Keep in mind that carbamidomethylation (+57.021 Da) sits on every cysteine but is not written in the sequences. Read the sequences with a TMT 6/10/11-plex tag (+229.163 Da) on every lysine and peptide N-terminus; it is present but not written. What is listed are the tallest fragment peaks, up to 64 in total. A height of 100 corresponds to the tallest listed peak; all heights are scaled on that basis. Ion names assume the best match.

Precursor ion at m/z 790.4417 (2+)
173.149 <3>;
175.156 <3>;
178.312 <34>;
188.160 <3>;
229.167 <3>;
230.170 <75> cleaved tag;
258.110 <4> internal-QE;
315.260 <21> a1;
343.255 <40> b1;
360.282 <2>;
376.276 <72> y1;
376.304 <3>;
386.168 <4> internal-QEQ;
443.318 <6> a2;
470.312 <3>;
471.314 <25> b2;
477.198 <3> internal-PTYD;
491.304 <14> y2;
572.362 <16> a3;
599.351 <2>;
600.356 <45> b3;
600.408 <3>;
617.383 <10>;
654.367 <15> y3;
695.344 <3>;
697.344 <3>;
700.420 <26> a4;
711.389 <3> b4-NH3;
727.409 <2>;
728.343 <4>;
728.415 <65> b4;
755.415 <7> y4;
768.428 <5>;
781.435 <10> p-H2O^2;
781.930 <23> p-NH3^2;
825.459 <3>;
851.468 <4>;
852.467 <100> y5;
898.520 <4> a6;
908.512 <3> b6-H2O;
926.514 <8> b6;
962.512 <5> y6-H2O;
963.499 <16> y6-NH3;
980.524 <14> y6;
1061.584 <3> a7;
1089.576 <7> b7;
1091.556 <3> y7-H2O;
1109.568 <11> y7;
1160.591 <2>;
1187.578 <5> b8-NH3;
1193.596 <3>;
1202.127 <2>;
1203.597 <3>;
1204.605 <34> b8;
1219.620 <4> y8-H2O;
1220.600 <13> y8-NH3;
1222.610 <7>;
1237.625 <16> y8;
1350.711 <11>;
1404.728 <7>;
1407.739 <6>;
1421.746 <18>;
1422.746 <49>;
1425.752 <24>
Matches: {"LQEQPTYDK": "99%"}
Mods: only the fixed ones; Molecular formula: C65[13C]8H116N14[15N]2O22; Monoisotopic mass: 1578.8659 Da; Cleavages seen: 8 of 8

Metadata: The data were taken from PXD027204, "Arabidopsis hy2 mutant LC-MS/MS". The sample is from Arabidopsis thaliana. Digestion enzyme: trypsin. Peptides were fragmented with HCD and the spectra were recorded on Orbitrap Fusion Lumos.